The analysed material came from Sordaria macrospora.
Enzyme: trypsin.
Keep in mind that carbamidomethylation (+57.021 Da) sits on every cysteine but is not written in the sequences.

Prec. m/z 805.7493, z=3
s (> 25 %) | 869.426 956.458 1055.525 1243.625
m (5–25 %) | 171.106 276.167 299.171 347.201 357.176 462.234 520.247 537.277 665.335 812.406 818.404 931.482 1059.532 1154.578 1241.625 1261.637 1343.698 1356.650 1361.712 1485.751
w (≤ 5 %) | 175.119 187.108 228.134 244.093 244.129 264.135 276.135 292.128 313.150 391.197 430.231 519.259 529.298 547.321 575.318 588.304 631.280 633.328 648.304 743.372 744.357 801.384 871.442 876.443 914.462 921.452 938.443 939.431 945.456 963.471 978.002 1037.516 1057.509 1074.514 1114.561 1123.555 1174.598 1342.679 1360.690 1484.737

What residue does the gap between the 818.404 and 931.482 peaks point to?
Between the peaks lies a gap of 113.078, matching leucine or isoleucine (L/I), for which the residue mass is 113.084.

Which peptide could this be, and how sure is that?
1) AVQYLNEIKDSVVSGFQW(kyn)ATR (90%)

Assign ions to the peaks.
175.119: y1, 187.108: internal SV, 228.134: internal VQ, 244.093: internal NE, 244.129: internal KD, 264.135: internal QY-CO, 276.135: internal FQ, 276.167: y2, 292.128: internal QY, 299.171: b3, 347.201: y3, 357.176: internal LNE, 391.197: internal VQY, 430.231: internal KDSV, 462.234: b4, 519.259: internal QYLN, 520.247: y4-NH3, 537.277: y4, 547.321: a5, 575.318: b5, 648.304: y5-NH3, 665.335: y5, 801.384: b7-NH3, 812.406: y6, 818.404: b7, 869.426: y7, 914.462: b8-NH3, 931.482: b8, 938.443: y8-H2O, 939.431: y8-NH3, 956.458: y8, 1037.516: y9-H2O, 1055.525: y9, 1114.561: y19-NH3++, 1174.598: b10, 1241.625: y11, 1243.625: b11-H2O, 1261.637: b11, 1356.650: y12, 1484.737: y13, 1485.751: y13 13C

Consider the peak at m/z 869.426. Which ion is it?
m/z 869.426 is due to y7, that is, the last 7 residues (GFQWATR), charge 1+.

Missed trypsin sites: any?
1; cleavage was missed after K9.